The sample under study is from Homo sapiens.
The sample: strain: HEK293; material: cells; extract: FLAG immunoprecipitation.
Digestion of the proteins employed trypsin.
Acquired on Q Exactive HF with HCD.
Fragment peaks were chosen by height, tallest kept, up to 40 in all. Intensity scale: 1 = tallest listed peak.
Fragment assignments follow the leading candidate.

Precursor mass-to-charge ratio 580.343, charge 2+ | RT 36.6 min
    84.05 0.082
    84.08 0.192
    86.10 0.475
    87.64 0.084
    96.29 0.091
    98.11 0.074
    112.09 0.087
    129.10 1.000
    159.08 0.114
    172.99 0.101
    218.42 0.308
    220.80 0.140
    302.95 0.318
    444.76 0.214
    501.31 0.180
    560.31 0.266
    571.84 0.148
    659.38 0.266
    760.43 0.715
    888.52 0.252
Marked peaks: y(5) 560.31, y(6) +V 659.38, y(7) +T 760.43, y(8) +K 888.52, y(8)++ 444.76, b(2) +SA 159.08, b(5) +IKT 501.31, prec-NH3++ 571.84, immonium K-NH3 84.08, immonium L/I 86.10, immonium R-NH3 112.09
Leading candidate: SAIKTVGLQSR
Match confidence: 99%
PTMs: none; Chemical formula: C49H90N16O16; Calculated mass: 1158.6721 Da; Intensity explained: 57%; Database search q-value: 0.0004; Source protein: Very-long-chain 3-oxoacyl-CoA reductase (HSD17B12, Q53GQ0); Protein positions: 258-268; Neutral mass: 1158.671 Da; Residues the ladder does not order: S1-A2, G7-R11